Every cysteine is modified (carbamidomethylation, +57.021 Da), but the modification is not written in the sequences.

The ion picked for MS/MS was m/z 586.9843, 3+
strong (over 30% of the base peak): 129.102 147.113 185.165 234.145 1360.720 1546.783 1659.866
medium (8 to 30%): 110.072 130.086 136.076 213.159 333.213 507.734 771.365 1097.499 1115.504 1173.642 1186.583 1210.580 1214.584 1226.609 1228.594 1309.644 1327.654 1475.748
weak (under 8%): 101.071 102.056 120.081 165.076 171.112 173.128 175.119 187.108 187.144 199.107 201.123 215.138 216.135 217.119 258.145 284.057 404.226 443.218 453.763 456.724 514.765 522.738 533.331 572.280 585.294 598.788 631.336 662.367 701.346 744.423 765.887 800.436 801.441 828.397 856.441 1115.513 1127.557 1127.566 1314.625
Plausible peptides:
#1 VLADIREHYETVVSK (0.99)
Mods: none
Molecular formula: C78H127N21O25
Bonds covered: 10 of 14
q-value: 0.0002
Source protein: Si:dkeyp-113d7.4 protein (krt1-19e, Q1JQ08)
Protein positions: 299-313
Order not shown by the fragments: I5-Y9
Fragment matches:
- 1546.783: y13
- 185.165: a2
- 1360.720: y11
- 1659.866: y14
- 147.113: y1
- 129.102: y1-H2O
- 234.145: y2
- 136.076: immonium Y
- 213.159: b2
- 130.086: y1-NH3
- 110.072: immonium H
- 1309.644: b11-H2O
- 333.213: y3
- 1327.654: b11
- 1475.748: y12
- 1226.609: b10
- 216.135: y2-H2O
- 662.367: y6
- 201.123: int TV
- 533.331: y5
- 102.056: immonium E
- 173.128: int TV-CO
- 217.119: y2-NH3
- 187.108: int VS

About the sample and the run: Taxon: Danio rerio. Proteins were cut into peptides with trypsin. Measurements were performed with Q Exactive as the instrument. Fragments with a clear isotope pattern were recalculated as singly charged ions.